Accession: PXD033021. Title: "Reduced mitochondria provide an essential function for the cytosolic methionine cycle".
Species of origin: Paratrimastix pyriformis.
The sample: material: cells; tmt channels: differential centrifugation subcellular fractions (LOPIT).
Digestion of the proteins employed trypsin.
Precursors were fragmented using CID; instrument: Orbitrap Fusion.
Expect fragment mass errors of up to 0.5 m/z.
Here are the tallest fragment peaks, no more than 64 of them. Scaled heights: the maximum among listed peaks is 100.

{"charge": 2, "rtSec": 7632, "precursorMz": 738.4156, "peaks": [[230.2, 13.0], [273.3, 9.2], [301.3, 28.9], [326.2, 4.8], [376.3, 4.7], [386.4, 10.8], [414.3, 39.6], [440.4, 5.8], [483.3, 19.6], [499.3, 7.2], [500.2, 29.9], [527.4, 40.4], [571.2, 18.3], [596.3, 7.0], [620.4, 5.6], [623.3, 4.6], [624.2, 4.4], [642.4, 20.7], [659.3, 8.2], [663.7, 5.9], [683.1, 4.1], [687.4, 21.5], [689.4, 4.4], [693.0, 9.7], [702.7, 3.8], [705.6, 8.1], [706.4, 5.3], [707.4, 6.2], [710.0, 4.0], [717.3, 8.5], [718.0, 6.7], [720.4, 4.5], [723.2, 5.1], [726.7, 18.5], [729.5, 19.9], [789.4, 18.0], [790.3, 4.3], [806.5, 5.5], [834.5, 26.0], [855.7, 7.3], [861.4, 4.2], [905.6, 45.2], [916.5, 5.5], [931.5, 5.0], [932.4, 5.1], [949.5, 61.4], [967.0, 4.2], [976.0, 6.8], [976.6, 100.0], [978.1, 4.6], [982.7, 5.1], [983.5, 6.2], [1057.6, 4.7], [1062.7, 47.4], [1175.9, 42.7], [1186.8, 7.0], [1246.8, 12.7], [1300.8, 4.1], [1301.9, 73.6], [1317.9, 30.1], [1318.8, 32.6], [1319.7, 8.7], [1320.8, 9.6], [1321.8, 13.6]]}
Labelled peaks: 976.6 [b7], 1301.9 [b10], 949.5 [y8], 1062.7 [y9], 905.6 [b6], 1175.9 [y10], 527.4 [b3], 414.3 [b2], 500.2 [y4], 301.3 [b1], 834.5 [b5], 687.4 [b4], 642.4 [y6], 729.5 [parent-18^2+], 483.3 [y4-17], 571.2 [y5], 789.4 [y7], 386.4 [a2], 273.3 [a1], 659.3 [a4], 499.3 [a3], 1186.8 [b9], 806.5 [a5], 932.4 [y8-17], 931.5 [y8-18], 790.3 [y7 iso1]
Top candidate: (tmt)-ALLC(cam)FAAPLDR - high
Modifications: a TMT 6/10/11-plex tag on the N-terminus and carbamidomethylation on C4
Formula: C64[13C]4H111N16[15N]O17S
Calculated mass: 1474.8169 Da
Error: -0.2 ppm
Explained intensity: 70%
Bond coverage: 9 of 10
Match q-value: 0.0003
Organism: Paratrimastix pyriformis
Precursor neutral mass: 1474.817 Da